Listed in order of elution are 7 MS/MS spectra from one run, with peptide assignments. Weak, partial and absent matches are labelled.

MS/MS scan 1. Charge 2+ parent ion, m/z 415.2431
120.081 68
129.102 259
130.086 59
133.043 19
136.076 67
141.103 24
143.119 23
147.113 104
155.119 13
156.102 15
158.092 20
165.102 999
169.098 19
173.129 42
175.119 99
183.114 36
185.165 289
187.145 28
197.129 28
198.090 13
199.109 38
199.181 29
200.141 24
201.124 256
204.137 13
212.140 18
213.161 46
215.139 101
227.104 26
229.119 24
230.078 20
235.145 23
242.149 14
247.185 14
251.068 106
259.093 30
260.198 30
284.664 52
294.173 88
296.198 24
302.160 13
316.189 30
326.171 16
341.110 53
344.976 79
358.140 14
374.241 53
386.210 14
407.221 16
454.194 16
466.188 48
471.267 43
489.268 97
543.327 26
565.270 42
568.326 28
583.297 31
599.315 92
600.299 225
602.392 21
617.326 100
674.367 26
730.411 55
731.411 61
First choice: VIQN[Deamidated]NLK
Certainty: very likely
Matched intensity: 30% | Stretches of unproven order: none
Peak identities:
120.081 68 ?
129.102 259 y(1)-H2O
130.086 59 y(1)-NH3
133.043 19 ?
136.076 67 ?
141.103 24 ?
143.119 23 ?
147.113 104 y(1)
155.119 13 ?
156.102 15 ?
158.092 20 ?
165.102 999 ?
169.098 19 ?
173.129 42 ?
175.119 99 ?
183.114 36 ?
185.165 289 a(2)
187.145 28 ?
197.129 28 ?
198.090 13 ?
199.109 38 ?
199.181 29 ?
200.141 24 ?
201.124 256 ?
204.137 13 ?
212.140 18 ?
213.161 46 b(2)
215.139 101 ?
227.104 26 ?
229.119 24 ?
230.078 20 ?
235.145 23 ?
242.149 14 ?
247.185 14 ?
251.068 106 ?
259.093 30 ?
260.198 30 y(2)
284.664 52 ?
294.173 88 ?
296.198 24 ?
302.160 13 ?
316.189 30 ?
326.171 16 ?
341.110 53 ?
344.976 79 ?
358.140 14 ?
374.241 53 y(3)
386.210 14 ?
407.221 16 ?
454.194 16 ?
466.188 48 ?
471.267 43 ?
489.268 97 y(4)
543.327 26 ?
565.270 42 ?
568.326 28 ?
583.297 31 ?
599.315 92 ?
600.299 225 y(5)-NH3
602.392 21 ?
617.326 100 y(5)
674.367 26 ?
730.411 55 y(6)
731.411 61 ?

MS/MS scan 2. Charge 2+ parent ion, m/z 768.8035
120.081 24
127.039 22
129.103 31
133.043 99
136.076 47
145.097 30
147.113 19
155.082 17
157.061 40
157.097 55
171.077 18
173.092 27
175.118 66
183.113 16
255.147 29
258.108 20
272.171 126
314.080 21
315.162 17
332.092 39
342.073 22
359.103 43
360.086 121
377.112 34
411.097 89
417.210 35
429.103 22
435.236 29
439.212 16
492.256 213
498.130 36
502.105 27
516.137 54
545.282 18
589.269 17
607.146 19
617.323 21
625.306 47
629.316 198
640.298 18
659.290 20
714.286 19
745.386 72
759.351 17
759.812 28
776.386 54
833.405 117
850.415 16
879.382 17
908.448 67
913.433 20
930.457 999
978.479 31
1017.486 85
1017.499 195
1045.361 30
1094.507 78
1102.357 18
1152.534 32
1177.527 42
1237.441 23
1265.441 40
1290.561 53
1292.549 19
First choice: C[Pyro-carbamidomethyl]DTC[Carbamidomethyl]SPGFHGYPR
Certainty: likely
Peak identities:
120.081 24 imm F
127.039 22 ?
129.103 31 ?
133.043 99 imm C(cam)
136.076 47 imm Y
145.097 30 ?
147.113 19 ?
155.082 17 internal PG
157.061 40 ?
157.097 55 ?
171.077 18 ?
173.092 27 ?
175.118 66 y(1)
183.113 16 ?
255.147 29 y(2)-NH3
258.108 20 ?
272.171 126 y(2)
314.080 21 ?
315.162 17 ?
332.092 39 a(3)
342.073 22 b(3)-H2O
359.103 43 internal DTC[Carbamidomethyl]-H2O
360.086 121 b(3)
377.112 34 internal DTC[Carbamidomethyl]
411.097 89 ?
417.210 35 y(7)²⁺
429.103 22 ?
435.236 29 y(3)
439.212 16 internal PGFH
492.256 213 y(4)
498.130 36 ?
502.105 27 b(4)-H2O
516.137 54 ?
545.282 18 ?
589.269 17 y(10)²⁺
607.146 19 b(5)
617.323 21 ?
625.306 47 ?
629.316 198 y(5)
640.298 18 ?
659.290 20 internal PGFHGY
714.286 19 ?
745.386 72 ?
759.351 17 y(6)-NH3
759.812 28 parent-H2O²⁺
776.386 54 y(6)
833.405 117 y(7)
850.415 16 ?
879.382 17 ?
908.448 67 ?
913.433 20 y(8)-NH3
930.457 999 y(8)
978.479 31 ?
1017.486 85 y(9)
1017.499 195 ?
1045.361 30 b(9)
1094.507 78 ?
1102.357 18 b(10)
1152.534 32 ?
1177.527 42 y(10)
1237.441 23 a(11)
1265.441 40 b(11)
1290.561 53 ?
1292.549 19 ?

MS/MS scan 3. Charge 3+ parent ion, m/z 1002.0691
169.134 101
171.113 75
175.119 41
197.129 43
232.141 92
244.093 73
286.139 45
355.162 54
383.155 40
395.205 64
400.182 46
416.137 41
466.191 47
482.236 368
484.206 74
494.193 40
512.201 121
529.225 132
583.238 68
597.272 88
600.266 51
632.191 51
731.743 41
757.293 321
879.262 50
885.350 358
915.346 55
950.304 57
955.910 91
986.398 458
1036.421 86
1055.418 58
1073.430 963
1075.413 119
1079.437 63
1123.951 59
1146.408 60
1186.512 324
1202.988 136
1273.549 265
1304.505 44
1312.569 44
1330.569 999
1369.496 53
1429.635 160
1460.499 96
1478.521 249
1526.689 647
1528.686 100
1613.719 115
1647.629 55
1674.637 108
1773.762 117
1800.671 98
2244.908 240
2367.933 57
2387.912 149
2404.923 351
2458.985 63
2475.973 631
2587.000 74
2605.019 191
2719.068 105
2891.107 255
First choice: LGN[Deamidated]NEAC[Carbamidomethyl]SSC[Carbamidomethyl]HC[Carbamidomethyl]SPVGSLSTQC[Carbamidomethyl]DSYGR
Certainty: very likely
Matched intensity: 86% | Stretches of unproven order: S9-C10, C22-D23
Peak identities:
169.134 101 internal PV-CO
171.113 75 b(2)
175.119 41 y(1)
197.129 43 internal PV
232.141 92 y(2)
244.093 73 internal NE
286.139 45 b(3)
355.162 54 ?
383.155 40 b(4)-NH3
395.205 64 y(3)
400.182 46 b(4)
416.137 41 ?
466.191 47 ?
482.236 368 y(4)
484.206 74 ?
494.193 40 ?
512.201 121 b(5)-NH3
529.225 132 b(5)
583.238 68 b(6)-NH3
597.272 88 ?
600.266 51 b(6)
632.191 51 ?
731.743 41 ?
757.293 321 y(6)
879.262 50 ?
885.350 358 y(7)
915.346 55 ?
950.304 57 ?
955.910 91 y(17)²⁺
986.398 458 y(8)
1036.421 86 ?
1055.418 58 y(9)-H2O
1073.430 963 y(9)
1075.413 119 ?
1079.437 63 y(19)²⁺
1123.951 59 ?
1146.408 60 ?
1186.512 324 y(10)
1202.988 136 ?
1273.549 265 y(11)
1304.505 44 ?
1312.569 44 y(12)-H2O
1330.569 999 y(12)
1369.496 53 ?
1429.635 160 y(13)
1460.499 96 b(13)-H2O
1478.521 249 b(13)
1526.689 647 y(14)
1528.686 100 ?
1613.719 115 y(15)
1647.629 55 ?
1674.637 108 b(15)
1773.762 117 y(16)
1800.671 98 b(17)-H2O
2244.908 240 y(20)
2367.933 57 ?
2387.912 149 y(21)-NH3
2404.923 351 y(21)
2458.985 63 ?
2475.973 631 y(22)
2587.000 74 y(23)-H2O
2605.019 191 y(23)
2719.068 105 y(24)
2891.107 255 y(26)

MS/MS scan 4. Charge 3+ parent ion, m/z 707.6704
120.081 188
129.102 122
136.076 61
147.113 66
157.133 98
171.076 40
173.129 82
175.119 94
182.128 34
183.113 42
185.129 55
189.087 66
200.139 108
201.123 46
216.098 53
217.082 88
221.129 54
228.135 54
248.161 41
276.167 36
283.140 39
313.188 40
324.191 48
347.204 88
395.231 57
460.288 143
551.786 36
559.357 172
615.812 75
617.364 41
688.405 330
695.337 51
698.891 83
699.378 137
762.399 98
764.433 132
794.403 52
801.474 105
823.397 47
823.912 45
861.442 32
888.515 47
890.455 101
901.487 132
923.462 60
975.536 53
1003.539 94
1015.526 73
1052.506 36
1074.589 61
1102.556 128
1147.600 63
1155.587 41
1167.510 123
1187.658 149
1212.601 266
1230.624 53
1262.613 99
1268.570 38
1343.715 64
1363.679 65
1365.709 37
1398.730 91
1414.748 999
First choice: SQ[Deamidated]ATSPGQTN[Deamidated]GDSSLEVLATR
Certainty: likely
Not ruled out: SQATSPGQ[Deamidated]TN[Deamidated]GDSSLEVLATR (long shot)
Peak identities, assuming the first:
120.081 188 ?
129.102 122 ?
136.076 61 ?
147.113 66 ?
157.133 98 ?
171.076 40 ?
173.129 82 ?
175.119 94 y(1)
182.128 34 ?
183.113 42 ?
185.129 55 ?
189.087 66 a(2)
200.139 108 ?
201.123 46 ?
216.098 53 ?
217.082 88 b(2)
221.129 54 ?
228.135 54 ?
248.161 41 ?
276.167 36 y(2)
283.140 39 internal PGQ
313.188 40 ?
324.191 48 ?
347.204 88 y(3)
395.231 57 ?
460.288 143 y(4)
551.786 36 ?
559.357 172 y(5)
615.812 75 ?
617.364 41 ?
688.405 330 y(6)
695.337 51 ?
698.891 83 ?
699.378 137 ?
762.399 98 ?
764.433 132 ?
794.403 52 ?
801.474 105 y(7)
823.397 47 y(16)²⁺
823.912 45 ?
861.442 32 ?
888.515 47 y(8)
890.455 101 ?
901.487 132 ?
923.462 60 ?
975.536 53 y(9)
1003.539 94 ?
1015.526 73 ?
1052.506 36 ?
1074.589 61 ?
1102.556 128 ?
1147.600 63 y(11)
1155.587 41 ?
1167.510 123 ?
1187.658 149 ?
1212.601 266 ?
1230.624 53 ?
1262.613 99 y(12)
1268.570 38 ?
1343.715 64 ?
1363.679 65 y(13)
1365.709 37 ?
1398.730 91 ?
1414.748 999 ?

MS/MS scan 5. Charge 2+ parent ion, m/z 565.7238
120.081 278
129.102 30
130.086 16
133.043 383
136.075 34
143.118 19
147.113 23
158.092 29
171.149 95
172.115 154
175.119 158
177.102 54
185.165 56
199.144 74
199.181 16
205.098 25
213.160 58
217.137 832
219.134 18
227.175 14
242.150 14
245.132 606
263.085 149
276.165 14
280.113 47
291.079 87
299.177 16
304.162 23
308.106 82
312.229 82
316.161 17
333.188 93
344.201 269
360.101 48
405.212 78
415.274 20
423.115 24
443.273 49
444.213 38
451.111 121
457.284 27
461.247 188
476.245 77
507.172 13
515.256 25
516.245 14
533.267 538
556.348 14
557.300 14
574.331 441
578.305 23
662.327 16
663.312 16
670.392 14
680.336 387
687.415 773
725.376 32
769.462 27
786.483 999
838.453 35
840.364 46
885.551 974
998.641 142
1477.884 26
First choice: C[Pyro-carbamidomethyl]FC[Carbamidomethyl]FGATER
Certainty: likely
Peak identities:
120.081 278 imm F
129.102 30 ?
130.086 16 ?
133.043 383 imm C(cam)
136.075 34 ?
143.118 19 ?
147.113 23 ?
158.092 29 y(1)-NH3
171.149 95 ?
172.115 154 ?
175.119 158 y(1)
177.102 54 ?
185.165 56 ?
199.144 74 ?
199.181 16 ?
205.098 25 ?
213.160 58 ?
217.137 832 ?
219.134 18 ?
227.175 14 ?
242.150 14 ?
245.132 606 ?
263.085 149 a(2)
276.165 14 ?
280.113 47 ?
291.079 87 b(2)
299.177 16 ?
304.162 23 y(2)
308.106 82 ?
312.229 82 ?
316.161 17 ?
333.188 93 ?
344.201 269 ?
360.101 48 ?
405.212 78 y(3)
415.274 20 ?
423.115 24 a(3)
443.273 49 ?
444.213 38 ?
451.111 121 b(3)
457.284 27 ?
461.247 188 ?
476.245 77 y(4)
507.172 13 ?
515.256 25 y(5)-H2O
516.245 14 y(5)-NH3
533.267 538 y(5)
556.348 14 ?
557.300 14 ?
574.331 441 ?
578.305 23 ?
662.327 16 y(6)-H2O
663.312 16 y(6)-NH3
670.392 14 ?
680.336 387 y(6)
687.415 773 ?
725.376 32 ?
769.462 27 ?
786.483 999 ?
838.453 35 ?
840.364 46 y(7)
885.551 974 ?
998.641 142 ?
1477.884 26 ?

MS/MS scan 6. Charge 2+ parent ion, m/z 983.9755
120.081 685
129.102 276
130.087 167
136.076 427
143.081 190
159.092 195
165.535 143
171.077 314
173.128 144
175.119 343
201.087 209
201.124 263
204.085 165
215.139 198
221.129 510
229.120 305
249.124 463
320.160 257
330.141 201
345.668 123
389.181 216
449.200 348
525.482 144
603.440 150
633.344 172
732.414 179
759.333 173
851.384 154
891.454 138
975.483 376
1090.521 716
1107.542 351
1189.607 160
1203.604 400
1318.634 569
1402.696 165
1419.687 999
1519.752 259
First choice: unknown

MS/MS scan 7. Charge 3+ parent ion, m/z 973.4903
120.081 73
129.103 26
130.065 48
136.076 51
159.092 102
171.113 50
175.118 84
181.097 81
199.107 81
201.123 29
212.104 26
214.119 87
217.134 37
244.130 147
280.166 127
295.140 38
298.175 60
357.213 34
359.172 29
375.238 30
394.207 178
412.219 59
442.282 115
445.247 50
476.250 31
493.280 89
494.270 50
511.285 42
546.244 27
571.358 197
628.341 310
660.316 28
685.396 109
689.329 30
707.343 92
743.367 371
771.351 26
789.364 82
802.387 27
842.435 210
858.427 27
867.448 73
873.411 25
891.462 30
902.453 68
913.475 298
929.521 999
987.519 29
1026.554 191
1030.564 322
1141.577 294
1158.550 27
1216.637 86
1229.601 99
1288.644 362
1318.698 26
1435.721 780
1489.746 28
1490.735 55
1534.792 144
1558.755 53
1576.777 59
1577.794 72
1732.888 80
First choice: SGVISDTELQQALSN[Deamidated]GTWTPFNPVTVR
Certainty: toss-up
Peak identities:
120.081 73 imm F
129.103 26 ?
130.065 48 ?
136.076 51 ?
159.092 102 imm W
171.113 50 ?
175.118 84 y(1)
181.097 81 ?
199.107 81 ?
201.123 29 ?
212.104 26 ?
214.119 87 ?
217.134 37 ?
244.130 147 b(3)
280.166 127 internal PVT-H2O
295.140 38 ?
298.175 60 internal PVT
357.213 34 b(4)
359.172 29 internal PFN
375.238 30 y(3)
394.207 178 ?
412.219 59 internal NPVT
442.282 115 ?
445.247 50 ?
476.250 31 ?
493.280 89 ?
494.270 50 ?
511.285 42 ?
546.244 27 ?
571.358 197 y(5)
628.341 310 ?
660.316 28 b(7)
685.396 109 y(6)
689.329 30 ?
707.343 92 ?
743.367 371 ?
771.351 26 b(8)-H2O
789.364 82 b(8)
802.387 27 ?
842.435 210 ?
858.427 27 ?
867.448 73 ?
873.411 25 ?
891.462 30 ?
902.453 68 b(9)
913.475 298 ?
929.521 999 y(8)
987.519 29 ?
1026.554 191 ?
1030.564 322 y(9)
1141.577 294 ?
1158.550 27 b(11)
1216.637 86 y(10)
1229.601 99 b(12)
1288.644 362 ?
1318.698 26 ?
1435.721 780 ?
1489.746 28 y(13)
1490.735 55 ?
1534.792 144 ?
1558.755 53 y(14)-H2O
1576.777 59 y(14)
1577.794 72 ?
1732.888 80 ?

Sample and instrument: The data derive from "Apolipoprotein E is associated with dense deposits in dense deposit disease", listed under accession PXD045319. The biological material was derived from Homo sapiens. Conditions of this sample: material: laser-microdissected glomeruli (FFPE kidney biopsy). The enzyme used for digestion was trypsin.